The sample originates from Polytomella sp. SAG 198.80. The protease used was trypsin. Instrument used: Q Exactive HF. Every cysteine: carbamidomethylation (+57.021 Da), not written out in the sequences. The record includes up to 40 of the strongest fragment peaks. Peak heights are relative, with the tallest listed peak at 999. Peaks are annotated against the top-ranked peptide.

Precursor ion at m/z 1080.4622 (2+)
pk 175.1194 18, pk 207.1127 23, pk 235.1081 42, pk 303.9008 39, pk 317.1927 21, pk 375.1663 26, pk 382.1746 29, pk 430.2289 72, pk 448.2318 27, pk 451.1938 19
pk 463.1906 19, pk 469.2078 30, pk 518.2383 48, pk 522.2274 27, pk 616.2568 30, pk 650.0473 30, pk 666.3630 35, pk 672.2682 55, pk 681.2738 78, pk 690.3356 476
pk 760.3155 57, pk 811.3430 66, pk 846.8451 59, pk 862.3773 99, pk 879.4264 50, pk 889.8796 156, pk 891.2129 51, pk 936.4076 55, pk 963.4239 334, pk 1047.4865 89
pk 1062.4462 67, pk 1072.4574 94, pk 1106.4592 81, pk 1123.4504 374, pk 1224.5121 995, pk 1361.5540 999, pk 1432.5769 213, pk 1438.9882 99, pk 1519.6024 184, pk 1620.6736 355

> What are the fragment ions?
y1 +R = 175.1194, y3 +AA = 317.1927, y4 +M = 448.2318, y7 +GNA = 690.3356, y9 +GD = 862.3773, y10 +T = 963.4239, y11 +C = 1123.4504, y12 +T = 1224.5121, y13 +H = 1361.5540, y15^2 +SA = 760.3155, y16 +T = 1620.6736, y18^2 +SA = 889.8796, b2 +AY = 235.1081, b3 +F = 382.1746, b4 +S = 469.2078, b9 = 936.4076, b4-H2O = 451.1938, b5-H2O = 522.2274, a2 = 207.1127

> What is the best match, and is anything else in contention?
{"AYFSATSAHTCTGDGNAMAAR": "almost certain"}